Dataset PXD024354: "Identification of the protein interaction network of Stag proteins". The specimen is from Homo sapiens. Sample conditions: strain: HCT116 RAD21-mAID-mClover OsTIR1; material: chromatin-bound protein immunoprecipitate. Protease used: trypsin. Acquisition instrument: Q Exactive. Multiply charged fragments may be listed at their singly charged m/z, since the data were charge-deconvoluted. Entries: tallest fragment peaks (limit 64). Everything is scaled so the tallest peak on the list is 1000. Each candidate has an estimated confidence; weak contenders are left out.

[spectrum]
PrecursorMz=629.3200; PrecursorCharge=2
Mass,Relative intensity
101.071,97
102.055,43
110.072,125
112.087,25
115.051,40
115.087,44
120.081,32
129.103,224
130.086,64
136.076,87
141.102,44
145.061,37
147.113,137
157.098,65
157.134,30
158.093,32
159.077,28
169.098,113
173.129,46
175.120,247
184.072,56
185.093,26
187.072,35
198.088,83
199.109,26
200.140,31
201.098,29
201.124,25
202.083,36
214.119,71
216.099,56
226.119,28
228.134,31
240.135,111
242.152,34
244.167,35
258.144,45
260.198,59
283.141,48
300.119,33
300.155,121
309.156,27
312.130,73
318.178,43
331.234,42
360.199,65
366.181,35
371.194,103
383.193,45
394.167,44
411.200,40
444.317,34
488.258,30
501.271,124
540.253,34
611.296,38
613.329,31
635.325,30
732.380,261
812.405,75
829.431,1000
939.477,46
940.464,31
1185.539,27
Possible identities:
  VGGSQPPFQGQR (prob. 0.99)
Molecular formula: C54H84N18O17
Explained intensity: 56%
Bond coverage: 8 of 11
Protein: Death-inducer obliterator 1 (DIDO1, Q9BTC0)
Residues: 1743-1754
Organism: Homo sapiens
Ions assigned: 101.071 -> Q immonium, 112.087 -> R-NH3 immonium, 115.051 -> GG internal, 120.081 -> F immonium, 129.103 -> a_2, 145.061 -> GS internal, 157.098 -> b_2, 158.093 -> y_1-NH3, 175.120 -> y_1, 184.072 -> GGS-H2O internal, 198.088 -> SQ-H2O internal, 202.083 -> GGS internal, 214.119 -> b_3, 216.099 -> SQ internal, 226.119 -> QP internal, 283.141 -> b_4-H2O, 360.199 -> y_3, 411.200 -> b_5-H2O, 488.258 -> y_4, 635.325 -> y_5, 732.380 -> y_6, 812.405 -> y_7-NH3, 829.431 -> y_7, 940.464 -> y_8-NH3